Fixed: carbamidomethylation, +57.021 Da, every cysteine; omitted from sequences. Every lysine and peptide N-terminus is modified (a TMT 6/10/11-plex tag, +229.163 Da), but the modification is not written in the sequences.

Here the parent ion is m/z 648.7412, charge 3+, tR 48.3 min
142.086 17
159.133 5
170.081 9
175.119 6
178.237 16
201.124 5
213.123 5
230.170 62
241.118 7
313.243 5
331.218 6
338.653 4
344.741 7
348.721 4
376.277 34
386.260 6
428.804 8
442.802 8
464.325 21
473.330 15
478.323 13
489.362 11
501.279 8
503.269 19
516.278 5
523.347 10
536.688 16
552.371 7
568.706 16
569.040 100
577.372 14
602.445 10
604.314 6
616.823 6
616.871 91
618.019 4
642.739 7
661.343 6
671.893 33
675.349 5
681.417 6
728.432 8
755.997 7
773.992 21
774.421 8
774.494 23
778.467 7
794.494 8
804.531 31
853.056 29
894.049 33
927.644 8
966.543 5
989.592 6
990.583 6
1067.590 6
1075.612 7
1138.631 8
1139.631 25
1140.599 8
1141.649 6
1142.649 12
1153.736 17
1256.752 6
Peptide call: TKPVAGGTGDIIK - confident, 99%
Modified residues: only the fixed ones; Calculated mass: 1943.2024 Da; Share of listed intensity explained: 25%; Bond coverage: 8 of 12; Source protein: GRIP domain-containing protein (GCC2, A0ABI7VZH0); Taxon: Felis catus; Residues whose order the peaks leave open: P3-V4, G6-T8, G9-D10
Assigned peaks: 230.17 is whole tag | 331.22 is b1 | 344.74 is b2++ | 376.28 is y1 | 442.80 is b4++ | 478.32 is b5++ | 489.36 is y2 | 602.45 is y3 | 642.74 is parent-H2O+++ | 671.89 is b10++ | 728.43 is b11++ | 774.49 is y5 | 989.59 is y8 | 1256.75 is y11
Apparently also in the isolation window: TGDTAVFK, charge 2, m/z 648.88; its peaks: 503.27 is b3 | 523.35 is y2 | 604.31 is b4 | 675.35 is b5 | 774.42 is b6 | 794.49 is y5 | 966.54 is y7

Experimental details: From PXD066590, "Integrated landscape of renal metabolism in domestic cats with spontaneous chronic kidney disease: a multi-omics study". Organism(s): Felis catus. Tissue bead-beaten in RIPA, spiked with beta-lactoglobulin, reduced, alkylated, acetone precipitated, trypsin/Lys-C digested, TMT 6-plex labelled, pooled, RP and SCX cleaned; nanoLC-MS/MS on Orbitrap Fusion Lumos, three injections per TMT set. Sample details: material: kidney cortex. The sample was digested using trypsin. Instrument | Orbitrap Fusion Lumos.